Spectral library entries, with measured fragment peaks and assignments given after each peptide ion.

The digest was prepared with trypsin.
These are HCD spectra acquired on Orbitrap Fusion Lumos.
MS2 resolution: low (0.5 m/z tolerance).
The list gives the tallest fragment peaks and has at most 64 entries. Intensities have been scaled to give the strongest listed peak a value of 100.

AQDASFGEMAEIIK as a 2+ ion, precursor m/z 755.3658
173.08 14
182.98 54
187.10 22
200.15 55 b2
201.12 24
217.11 12
244.09 19
260.25 24 y2
270.11 31
298.17 28 b3-NH3
315.16 85 b3
316.11 15
332.29 13
343.18 12
355.19 12
367.09 12
373.28 27 y3
385.09 13
386.18 18 b4
403.13 19
439.19 12
502.38 27 y4
514.16 12
518.29 16
573.45 27 y5
574.32 12 y5 iso1
588.42 27
595.32 34
596.21 13
631.39 13
665.29 17
701.51 19
704.37 32 y6
708.44 32
709.41 17
710.56 13
734.25 18
752.11 14
778.44 12
801.49 13
816.47 14 y7-NH3
823.47 56
824.50 31
833.54 20 y7
847.35 13
866.47 12
887.49 17
890.51 84 y8
891.43 34 y8 iso1
936.64 19
937.47 15
938.40 14
993.57 51
994.60 37
1037.60 74 y9
1038.57 30 y9 iso1
1108.62 68
1109.65 35
1124.66 76 y10
1125.68 45 y10 iso1
1195.67 39 y11
1196.65 25 y11 iso1
1310.65 100 y12
1311.63 69 y12 iso1
Assignment confidence: firm